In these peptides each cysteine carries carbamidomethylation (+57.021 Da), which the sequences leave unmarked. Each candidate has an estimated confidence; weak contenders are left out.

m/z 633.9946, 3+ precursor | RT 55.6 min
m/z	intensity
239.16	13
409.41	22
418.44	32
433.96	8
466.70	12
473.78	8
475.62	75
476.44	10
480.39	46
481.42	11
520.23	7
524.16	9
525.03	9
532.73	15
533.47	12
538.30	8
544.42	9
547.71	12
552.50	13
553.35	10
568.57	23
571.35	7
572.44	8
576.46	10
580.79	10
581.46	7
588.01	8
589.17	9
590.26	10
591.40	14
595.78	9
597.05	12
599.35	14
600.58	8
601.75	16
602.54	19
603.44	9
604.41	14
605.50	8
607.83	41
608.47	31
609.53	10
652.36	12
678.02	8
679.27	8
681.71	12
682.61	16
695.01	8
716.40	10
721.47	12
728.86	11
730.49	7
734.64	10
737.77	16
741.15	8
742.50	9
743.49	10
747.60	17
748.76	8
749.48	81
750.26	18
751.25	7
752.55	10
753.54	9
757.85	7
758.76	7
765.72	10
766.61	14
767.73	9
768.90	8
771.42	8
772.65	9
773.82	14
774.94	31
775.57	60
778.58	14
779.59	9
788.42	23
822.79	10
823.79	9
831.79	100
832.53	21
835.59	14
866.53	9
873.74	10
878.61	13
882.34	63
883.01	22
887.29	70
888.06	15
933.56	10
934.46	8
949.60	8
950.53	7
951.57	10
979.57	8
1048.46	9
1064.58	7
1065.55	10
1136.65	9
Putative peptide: HTLGENIADNGGLKAAYR (prob. 0.99)
PTMs: none; Monoisotopic mass: 1898.9599 Da; Mass error: +1.1 ppm; Share of listed intensity explained: 35%; Bonds covered: 13 of 17; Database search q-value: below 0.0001; Observed mass: 1898.962 Da
Annotated peaks:
b2	239.16
y3 or b4	409.41
y8^2	418.44
y9^2	475.62
y4	480.39
y4+i	481.42
b5	538.30
y11^2	568.57
b12-H2O^2	581.46
y5	608.47
y5+i	609.53
b6	652.36
y6	721.47
y15^2	774.94
y7	778.58
y7+i	779.59
y16^2	831.79
y8	835.59
y17^2	882.34
y9	949.60
b9	951.57
y10	1064.58
b10	1065.55

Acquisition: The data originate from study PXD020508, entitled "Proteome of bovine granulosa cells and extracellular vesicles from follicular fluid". The biological source of the sample is Bos taurus. Recorded for this sample: material: follicular fluid extracellular vesicles; setting: small antral follicles 3-6 mm; extract: SDS-PAGE 10 bands, in-gel trypsin digest. Digestion protease: trypsin. Spectrometer: LTQ Orbitrap Velos. Fragment m/z values are accurate only to about 0.5.